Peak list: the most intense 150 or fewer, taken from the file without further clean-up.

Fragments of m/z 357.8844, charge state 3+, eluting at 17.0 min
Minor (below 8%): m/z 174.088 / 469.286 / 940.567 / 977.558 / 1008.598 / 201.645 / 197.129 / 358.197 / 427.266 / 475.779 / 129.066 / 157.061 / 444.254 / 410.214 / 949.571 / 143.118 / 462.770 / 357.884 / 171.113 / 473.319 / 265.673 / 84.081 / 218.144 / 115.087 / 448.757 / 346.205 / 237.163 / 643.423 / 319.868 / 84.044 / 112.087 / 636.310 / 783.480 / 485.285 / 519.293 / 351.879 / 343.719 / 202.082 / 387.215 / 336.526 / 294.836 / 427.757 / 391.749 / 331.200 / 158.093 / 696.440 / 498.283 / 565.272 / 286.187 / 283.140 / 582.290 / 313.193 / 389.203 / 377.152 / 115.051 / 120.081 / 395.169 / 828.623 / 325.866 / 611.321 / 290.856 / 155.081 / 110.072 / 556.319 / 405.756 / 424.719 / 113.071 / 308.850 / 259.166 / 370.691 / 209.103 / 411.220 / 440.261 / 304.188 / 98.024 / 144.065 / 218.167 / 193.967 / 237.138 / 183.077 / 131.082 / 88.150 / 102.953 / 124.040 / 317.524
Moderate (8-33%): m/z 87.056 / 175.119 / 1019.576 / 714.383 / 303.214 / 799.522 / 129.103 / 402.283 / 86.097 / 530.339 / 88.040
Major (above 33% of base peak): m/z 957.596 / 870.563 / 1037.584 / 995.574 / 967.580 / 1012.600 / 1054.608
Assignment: NSARIGAVKR, 99%
Cleavages seen: 9 of 9; Source protein: Lysine-specific demethylase 3A (KDM3A, Q9Y4C1); Position in protein: 253-262; Observed mass: 1070.631 Da; Order taken from the database: none
Identified fragments:
mz,ion
84.081,Imm-K-NH3
86.097,Imm-L/I
87.056,a1
112.087,Imm-R-NH3
129.066,internal GA
143.118,internal IG-CO
158.093,y1-NH3
171.113,internal IG
174.088,a2
175.119,y1
201.645,y3++
202.082,b2
237.163,y4++
265.673,y5++
286.187,y2-NH3
303.214,y2
319.868,y9+++
351.879,precursor-H2O+++
357.884,precursor+++
391.749,y7-NH3++
402.283,y3
440.261,b9-H2O++
473.319,y4
530.339,y5
643.423,y6
799.522,y7
870.563,y8
940.567,y9-NH3
957.596,y9

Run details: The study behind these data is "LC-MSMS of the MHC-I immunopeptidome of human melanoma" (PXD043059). Species: Homo sapiens. Recorded for this sample: extract: MHC class I immunoprecipitated peptides. No protease was used to prepare these peptides. What were the spectra measured on? orbitrap.